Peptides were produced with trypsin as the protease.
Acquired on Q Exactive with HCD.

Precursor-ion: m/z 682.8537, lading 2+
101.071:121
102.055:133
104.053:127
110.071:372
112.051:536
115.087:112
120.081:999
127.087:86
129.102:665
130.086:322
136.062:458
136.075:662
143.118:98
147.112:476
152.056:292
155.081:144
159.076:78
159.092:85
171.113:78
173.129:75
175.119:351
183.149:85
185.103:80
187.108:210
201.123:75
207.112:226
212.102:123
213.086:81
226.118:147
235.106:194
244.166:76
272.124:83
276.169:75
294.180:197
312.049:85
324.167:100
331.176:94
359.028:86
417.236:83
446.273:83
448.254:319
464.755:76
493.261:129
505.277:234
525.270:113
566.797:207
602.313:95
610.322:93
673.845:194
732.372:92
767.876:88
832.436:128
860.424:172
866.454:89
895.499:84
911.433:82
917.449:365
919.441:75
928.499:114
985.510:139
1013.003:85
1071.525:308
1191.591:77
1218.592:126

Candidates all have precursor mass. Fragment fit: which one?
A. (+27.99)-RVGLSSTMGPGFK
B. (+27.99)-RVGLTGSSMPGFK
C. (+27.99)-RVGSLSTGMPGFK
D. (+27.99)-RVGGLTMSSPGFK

A ((+27.99)-RVGLSSTMGPGFK).

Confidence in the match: 85%
Peak labels: 104.053 M immonium, 120.081 F immonium, 129.102 y1-H2O, 130.086 y1-NH3, 147.112 y1, 185.103 b1, 212.102 GPG internal, 276.169 y2-H2O, 294.180 y2, 324.167 b3-NH3, 448.254 y4, 505.277 y5, 673.845 precursor-H2O^2+, 832.436 a8, 860.424 b8, 911.433 y9, 917.449 b9, 1071.525 b11, 1218.592 b12